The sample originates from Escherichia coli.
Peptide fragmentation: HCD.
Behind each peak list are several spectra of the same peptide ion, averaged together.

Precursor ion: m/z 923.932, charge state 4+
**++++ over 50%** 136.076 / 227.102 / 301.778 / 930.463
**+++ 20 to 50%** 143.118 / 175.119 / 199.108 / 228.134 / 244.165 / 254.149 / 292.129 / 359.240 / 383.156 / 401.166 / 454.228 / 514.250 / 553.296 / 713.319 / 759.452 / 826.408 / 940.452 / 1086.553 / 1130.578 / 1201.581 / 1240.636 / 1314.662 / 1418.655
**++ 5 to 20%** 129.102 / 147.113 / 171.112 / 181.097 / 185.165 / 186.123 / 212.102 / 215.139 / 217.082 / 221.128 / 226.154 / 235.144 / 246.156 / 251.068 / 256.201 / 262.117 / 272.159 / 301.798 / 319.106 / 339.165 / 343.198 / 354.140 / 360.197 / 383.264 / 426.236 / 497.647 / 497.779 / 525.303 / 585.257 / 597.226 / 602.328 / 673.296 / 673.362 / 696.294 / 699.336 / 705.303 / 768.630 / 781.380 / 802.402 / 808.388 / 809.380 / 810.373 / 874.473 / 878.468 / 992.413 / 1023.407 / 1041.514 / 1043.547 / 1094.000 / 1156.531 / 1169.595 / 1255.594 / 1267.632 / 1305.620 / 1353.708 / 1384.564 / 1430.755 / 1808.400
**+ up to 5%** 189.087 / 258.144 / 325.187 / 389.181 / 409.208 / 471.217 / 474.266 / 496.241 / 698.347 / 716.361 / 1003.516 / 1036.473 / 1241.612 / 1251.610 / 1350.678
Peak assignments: y1 (175.12); y2 (246.16); y3 (359.24); y4 (474.27); y5 (602.33); y6 (673.36); y7 (802.40); y8 (930.46); y9 (1043.55); y10 (1130.58); y11 (1267.63); b2 (228.13); b4 (471.22); b5 (585.26); b6 (713.32); b7 (826.41); y12-CH4SO (1350.68); b6-NH3 (696.29); b7-H2O (808.39); b7-NH3 (809.38); int. C[+57.0215]GT (319.11); int. PELN (454.23); int. PELNV (553.30); int. PELNVY (716.36); imm Y (136.08); b7-NH3 M+1 (810.37)
Putative peptide: VQDQNQIPELNVYQC[+57.0215]GTYQM[+15.9949]HSLQEAQDIAR (99%)
PTMs: carbamidomethylation on C15 and oxidation on M20
Formula: C155H242N46O55S2
Explained intensity: 36%
Bonds covered: 16 of 30
Source protein: S-ribosylhomocysteine lyase (luxS, P45578)
Location: 114-144
Species: Escherichia coli